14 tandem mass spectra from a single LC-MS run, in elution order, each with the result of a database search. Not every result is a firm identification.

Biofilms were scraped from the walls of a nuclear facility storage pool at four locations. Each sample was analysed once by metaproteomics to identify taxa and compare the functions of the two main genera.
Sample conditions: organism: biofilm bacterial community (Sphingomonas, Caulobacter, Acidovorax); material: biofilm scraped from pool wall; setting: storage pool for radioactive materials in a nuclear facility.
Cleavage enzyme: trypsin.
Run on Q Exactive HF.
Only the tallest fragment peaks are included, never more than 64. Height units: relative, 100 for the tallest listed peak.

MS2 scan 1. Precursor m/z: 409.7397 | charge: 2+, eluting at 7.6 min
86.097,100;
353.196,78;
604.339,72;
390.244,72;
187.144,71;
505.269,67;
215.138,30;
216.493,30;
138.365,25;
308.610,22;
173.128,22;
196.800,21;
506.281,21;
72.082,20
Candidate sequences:
1. LTVDKSR: high, 85%
2. anything else: very low, 15%
Matched intensity: 78% | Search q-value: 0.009
Fragment ions:
y3	390.244
y4	505.269
y5	604.339
y6^2+	353.196
b2	215.138
a2	187.144
immonium V	72.082
immonium L/I	86.097

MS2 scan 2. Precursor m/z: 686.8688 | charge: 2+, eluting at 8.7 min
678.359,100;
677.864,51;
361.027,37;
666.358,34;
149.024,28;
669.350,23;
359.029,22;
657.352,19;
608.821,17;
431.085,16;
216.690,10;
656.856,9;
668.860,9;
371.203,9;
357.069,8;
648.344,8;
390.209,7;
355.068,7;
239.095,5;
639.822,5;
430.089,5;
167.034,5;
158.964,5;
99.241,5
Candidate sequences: none found

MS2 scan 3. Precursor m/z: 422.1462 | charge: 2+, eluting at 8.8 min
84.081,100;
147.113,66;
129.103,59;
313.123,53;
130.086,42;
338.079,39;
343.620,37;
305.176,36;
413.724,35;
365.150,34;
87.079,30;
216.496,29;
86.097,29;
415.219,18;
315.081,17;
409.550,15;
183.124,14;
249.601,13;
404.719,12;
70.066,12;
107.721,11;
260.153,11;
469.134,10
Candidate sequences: no reliable match

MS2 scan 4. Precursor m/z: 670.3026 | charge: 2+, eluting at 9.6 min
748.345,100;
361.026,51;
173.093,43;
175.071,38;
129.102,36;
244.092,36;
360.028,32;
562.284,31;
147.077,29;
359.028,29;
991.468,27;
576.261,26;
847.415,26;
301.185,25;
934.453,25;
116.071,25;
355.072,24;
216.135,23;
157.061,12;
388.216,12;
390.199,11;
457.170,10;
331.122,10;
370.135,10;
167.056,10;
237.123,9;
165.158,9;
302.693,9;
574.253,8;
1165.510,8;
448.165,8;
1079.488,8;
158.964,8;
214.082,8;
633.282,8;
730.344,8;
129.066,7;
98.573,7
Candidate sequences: none found

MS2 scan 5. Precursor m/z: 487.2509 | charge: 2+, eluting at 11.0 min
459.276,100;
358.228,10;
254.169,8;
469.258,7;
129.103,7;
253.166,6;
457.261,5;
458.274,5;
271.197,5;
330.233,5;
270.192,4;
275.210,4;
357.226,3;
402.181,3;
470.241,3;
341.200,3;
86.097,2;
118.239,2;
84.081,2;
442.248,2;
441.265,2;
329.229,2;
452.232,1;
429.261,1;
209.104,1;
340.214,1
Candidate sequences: no reliable match

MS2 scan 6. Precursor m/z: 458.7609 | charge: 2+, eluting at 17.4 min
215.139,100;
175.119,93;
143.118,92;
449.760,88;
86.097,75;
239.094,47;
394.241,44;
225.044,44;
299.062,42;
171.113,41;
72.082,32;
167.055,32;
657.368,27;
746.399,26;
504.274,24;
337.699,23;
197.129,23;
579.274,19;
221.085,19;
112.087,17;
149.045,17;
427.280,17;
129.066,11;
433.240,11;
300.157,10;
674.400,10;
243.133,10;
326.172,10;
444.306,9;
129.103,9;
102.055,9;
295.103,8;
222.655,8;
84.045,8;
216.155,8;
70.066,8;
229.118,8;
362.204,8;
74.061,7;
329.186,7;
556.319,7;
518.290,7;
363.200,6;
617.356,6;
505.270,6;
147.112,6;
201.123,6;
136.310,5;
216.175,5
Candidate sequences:
1. AVELAANTK: moderate, 70%
2. anything else: very low, 30%
Fragment ions:
y1	147.112
y3	362.204
y4	433.240
y5	504.274
y6	617.356
y7	746.399
b2	171.113
b3	300.157
y1-H2O	129.103
a2	143.118
parent-H2O^2+	449.760
immonium V	72.082
immonium T	74.061
immonium E-H2O	84.045
immonium L/I	86.097
immonium E	102.055

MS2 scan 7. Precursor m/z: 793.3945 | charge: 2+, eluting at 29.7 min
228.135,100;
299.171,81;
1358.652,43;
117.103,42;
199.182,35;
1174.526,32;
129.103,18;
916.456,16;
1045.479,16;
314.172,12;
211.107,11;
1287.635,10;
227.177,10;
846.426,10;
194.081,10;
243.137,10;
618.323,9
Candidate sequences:
1. INAIEGEIM[Oxidation]HTDVK: moderate, 65%
2. anything else: very low, 35%
Fragment ions:
y9	1045.479
y10	1174.526
y11	1287.635
y12	1358.652
b2	228.135
b3	299.171
y1-H2O	129.103
b2-NH3	211.107
int(AIE)	314.172

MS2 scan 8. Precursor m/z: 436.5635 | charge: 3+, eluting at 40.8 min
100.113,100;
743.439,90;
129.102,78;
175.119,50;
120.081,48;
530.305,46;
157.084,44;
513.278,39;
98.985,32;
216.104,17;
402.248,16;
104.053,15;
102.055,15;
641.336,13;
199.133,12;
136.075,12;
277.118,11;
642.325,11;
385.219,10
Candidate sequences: no reliable match

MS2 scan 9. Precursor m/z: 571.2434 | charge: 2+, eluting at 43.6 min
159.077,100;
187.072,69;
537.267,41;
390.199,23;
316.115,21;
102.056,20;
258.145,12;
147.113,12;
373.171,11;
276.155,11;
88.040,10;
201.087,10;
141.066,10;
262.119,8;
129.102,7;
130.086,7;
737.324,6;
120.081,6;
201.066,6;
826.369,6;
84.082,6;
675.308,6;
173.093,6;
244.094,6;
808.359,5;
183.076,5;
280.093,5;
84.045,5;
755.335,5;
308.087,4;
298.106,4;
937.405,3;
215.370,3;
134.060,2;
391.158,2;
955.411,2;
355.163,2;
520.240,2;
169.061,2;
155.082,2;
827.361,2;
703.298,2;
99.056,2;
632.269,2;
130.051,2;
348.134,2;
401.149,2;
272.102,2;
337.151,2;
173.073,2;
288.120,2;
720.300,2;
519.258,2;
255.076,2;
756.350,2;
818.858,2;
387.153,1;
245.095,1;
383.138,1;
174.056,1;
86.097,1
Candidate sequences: not identified

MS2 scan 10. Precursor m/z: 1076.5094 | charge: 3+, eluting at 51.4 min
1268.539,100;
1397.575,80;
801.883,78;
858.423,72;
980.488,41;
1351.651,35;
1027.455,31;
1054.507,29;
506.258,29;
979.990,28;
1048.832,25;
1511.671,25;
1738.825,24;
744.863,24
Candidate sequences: unknown

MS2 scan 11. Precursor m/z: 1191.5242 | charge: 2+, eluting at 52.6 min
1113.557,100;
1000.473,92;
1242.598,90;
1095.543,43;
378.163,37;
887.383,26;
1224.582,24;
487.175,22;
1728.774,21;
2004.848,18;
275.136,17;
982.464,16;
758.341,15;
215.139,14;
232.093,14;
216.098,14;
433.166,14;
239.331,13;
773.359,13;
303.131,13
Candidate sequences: unknown

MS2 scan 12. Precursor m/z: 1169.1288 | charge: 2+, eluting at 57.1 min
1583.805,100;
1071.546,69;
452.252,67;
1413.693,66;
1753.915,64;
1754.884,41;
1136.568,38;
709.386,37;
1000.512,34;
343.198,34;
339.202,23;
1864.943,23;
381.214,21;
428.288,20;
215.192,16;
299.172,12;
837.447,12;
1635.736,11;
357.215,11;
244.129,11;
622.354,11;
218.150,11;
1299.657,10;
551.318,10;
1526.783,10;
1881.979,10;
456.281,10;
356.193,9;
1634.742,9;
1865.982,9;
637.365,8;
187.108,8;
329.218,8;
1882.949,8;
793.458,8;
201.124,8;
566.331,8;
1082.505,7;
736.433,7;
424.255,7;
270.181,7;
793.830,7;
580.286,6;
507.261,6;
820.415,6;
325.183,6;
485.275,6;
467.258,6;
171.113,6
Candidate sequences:
1. VSVGIQGLGINEVAYQSAVAYAK: very high, 99%
Matched intensity: 77% | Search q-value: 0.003
Fragment ions:
y2	218.150
y3	381.214
y4	452.252
y5	551.318
y6	622.354
y7	709.386
y8	837.447
y9	1000.512
y10	1071.546
y12	1299.657
y13	1413.693
y14	1526.783
y15	1583.805
y17	1753.915
y18	1881.979
b2	187.108
b4	343.198
b5	456.281
y2-NH3	201.124
y8-NH3	820.415
y18-NH3	1864.943
b4-H2O	325.183
b6-H2O	566.331
b8-H2O	736.433
b9-H2O	793.458
a5	428.288
int(GI)	171.113
int(SVG)	244.129
int(VGI)	270.181
int(GIQ)	299.172
int(GIQG)	356.193
int(SVGI)	357.215

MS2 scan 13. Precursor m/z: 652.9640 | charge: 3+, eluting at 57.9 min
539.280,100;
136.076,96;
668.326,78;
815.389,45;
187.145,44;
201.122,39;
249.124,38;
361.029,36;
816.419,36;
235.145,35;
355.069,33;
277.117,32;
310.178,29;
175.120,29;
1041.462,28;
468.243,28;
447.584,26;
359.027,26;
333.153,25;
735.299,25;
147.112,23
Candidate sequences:
1. NSFANFAFENFEAASYK: high, 90%
Matched intensity: 58% | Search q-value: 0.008
Fragment ions:
y1	147.112
y2	310.178
y4	468.243
y5	539.280
y6	668.326
y7	815.389
int(FE-CO)	249.124
int(FE)	277.117
int(FAN)	333.153
immonium Y	136.076

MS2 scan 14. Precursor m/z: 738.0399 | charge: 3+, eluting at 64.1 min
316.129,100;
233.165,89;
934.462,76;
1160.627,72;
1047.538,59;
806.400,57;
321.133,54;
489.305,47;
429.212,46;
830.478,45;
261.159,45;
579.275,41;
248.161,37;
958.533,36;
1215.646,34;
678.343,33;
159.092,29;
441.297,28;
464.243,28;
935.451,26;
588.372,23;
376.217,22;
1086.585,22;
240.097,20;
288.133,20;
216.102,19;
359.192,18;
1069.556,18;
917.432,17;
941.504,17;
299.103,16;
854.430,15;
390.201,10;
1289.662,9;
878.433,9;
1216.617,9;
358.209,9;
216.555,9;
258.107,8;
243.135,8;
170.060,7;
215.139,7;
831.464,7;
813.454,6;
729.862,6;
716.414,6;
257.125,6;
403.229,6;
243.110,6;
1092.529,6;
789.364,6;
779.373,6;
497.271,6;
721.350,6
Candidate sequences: no reliable match
Some peaks fit a peptide that may have been co-isolated: WELLQQVDTSTR/2 at m/z 738.38, with b2 316.129, b3 429.212, y4 464.243, y5 579.275, y6 678.343, y7 806.400, y8 934.462, y9 1047.538, y10 1160.627, y11 1289.662